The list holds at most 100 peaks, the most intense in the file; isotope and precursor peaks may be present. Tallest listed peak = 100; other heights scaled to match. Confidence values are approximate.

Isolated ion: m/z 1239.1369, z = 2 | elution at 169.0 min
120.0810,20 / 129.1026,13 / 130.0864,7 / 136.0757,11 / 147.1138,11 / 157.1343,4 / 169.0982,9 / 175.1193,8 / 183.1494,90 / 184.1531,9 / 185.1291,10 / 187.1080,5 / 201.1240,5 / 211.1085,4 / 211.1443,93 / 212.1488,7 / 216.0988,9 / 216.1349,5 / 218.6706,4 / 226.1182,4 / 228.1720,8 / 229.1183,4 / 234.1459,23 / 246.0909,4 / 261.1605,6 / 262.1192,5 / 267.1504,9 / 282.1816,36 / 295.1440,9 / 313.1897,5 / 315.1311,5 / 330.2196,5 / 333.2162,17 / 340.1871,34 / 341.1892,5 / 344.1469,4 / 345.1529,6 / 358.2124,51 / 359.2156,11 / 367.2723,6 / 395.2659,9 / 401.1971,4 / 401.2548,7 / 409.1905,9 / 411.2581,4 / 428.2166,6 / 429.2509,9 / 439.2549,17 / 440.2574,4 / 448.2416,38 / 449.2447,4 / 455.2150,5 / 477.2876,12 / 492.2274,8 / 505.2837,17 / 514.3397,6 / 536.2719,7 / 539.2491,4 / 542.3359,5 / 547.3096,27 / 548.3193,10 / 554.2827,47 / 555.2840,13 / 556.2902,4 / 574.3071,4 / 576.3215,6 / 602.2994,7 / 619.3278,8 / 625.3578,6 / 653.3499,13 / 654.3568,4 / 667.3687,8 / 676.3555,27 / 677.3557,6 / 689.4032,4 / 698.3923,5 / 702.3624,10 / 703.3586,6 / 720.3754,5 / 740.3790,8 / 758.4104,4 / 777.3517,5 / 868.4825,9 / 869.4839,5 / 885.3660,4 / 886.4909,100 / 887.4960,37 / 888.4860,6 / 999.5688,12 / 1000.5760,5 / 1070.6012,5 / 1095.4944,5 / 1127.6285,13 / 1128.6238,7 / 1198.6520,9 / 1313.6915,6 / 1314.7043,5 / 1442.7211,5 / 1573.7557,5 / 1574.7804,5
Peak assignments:
y1: 147.1138
y2: 234.1459
y3: 333.2162
y4: 448.2416
y5: 547.3096
y6: 676.3555
y8: 886.4909
y9: 999.5688
y10: 1070.6012
y11: 1127.6285
y12: 1198.6520
y13: 1313.6915
y14: 1442.7211
y15: 1573.7557
b2: 185.1291
b3: 282.1816
b4: 395.2659
b5: 542.3359
b6: 689.4032
y1-H2O: 129.1026
y1-NH3: 130.0864
y2-H2O: 216.1349
y8-H2O: 868.4825
b15-NH3: 1574.7804
a2: 157.1343
a4: 367.2723
a5: 514.3397
AGAL internal: 313.1897
DAGA internal: 315.1311
PIE internal: 340.1871
EVD internal: 344.1469
PIF internal: 358.2124
FFN internal: 409.1905
APIF internal: 429.2509
PIEV internal: 439.2549
PIFF internal: 505.2837
PIEVD internal: 554.2827
PIFFN internal: 619.3278
PIEVDV internal: 653.3499
PIFFNT internal: 720.3754
immonium F: 120.0810
PIE internal 13C: 341.1892
PIF internal 13C: 359.2156
PIEV internal 13C: 440.2574
y4 13C: 449.2447
PIEVD internal 13C: 555.2840
PIEVD internal 13C2: 556.2902
PIEVDV internal 13C: 654.3568
y6 13C: 677.3557
y8-H2O 13C: 869.4839
y8 13C: 887.4960
y9 13C: 1000.5760
y11 13C: 1128.6238
y13 13C: 1314.7043
Proposed sequence: IAPIFFNTMEDAGALPIEVDVSK - firm, 99%
Formula: C113H177N25O35S
Theoretical neutral mass: 2476.2560 Da
Precursor error: +1.3 ppm
Species: Proteus mirabilis
Measured neutral mass: 2476.259 Da
Order not fixed by the main ion series: I1-A2, N7-T8, P16-I17

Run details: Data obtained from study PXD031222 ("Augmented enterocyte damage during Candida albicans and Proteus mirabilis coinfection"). Species listed for the study: Candida albicans and Proteus mirabilis HI4320. Peptides were produced with trypsin as the protease. Acquired on Q Exactive HF.